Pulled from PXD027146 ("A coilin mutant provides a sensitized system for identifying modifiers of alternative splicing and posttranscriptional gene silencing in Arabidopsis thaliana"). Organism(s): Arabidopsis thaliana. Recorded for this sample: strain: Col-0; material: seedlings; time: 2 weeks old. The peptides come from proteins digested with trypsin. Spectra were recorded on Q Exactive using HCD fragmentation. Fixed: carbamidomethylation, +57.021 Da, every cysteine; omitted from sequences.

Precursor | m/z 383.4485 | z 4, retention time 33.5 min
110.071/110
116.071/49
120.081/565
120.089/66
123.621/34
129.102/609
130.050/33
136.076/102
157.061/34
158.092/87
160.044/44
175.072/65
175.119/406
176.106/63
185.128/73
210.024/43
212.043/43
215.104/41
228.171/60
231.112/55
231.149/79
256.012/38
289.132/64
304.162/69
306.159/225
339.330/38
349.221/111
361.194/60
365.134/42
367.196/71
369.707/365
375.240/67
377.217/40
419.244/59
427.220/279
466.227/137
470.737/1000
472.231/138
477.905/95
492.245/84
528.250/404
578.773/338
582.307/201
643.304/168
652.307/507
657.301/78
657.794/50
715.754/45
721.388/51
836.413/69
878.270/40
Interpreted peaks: y1 +R at 175.119, y2 +M at 306.159, y3 +I at 419.244, y4 +Y at 582.307, y5^2 +R at 369.707, y6^2 +D at 427.220, y7^2 +S at 470.737, y8^2 +D at 528.250, y9^2 +T at 578.773, y10^2 +F at 652.307, y11^3 +K at 477.905, b2 +VK at 228.171, b3 +F at 375.240, y1-NH3 at 158.092, y2-NH3 at 289.132, y5-NH3^2 at 361.194, y6-NH3 at 836.413, y10-H2O^2 at 643.304, internal KFT at 377.217, internal KFTD at 492.245, imm. F at 120.081, imm. Y at 136.076
Candidates, best first:
- VKFTDSDRYIMR (99%)
Modified residues: none
Molecular formula: C67H107N19O20S
Precursor mass error: -0.8 ppm
Cleavages seen: 11 of 11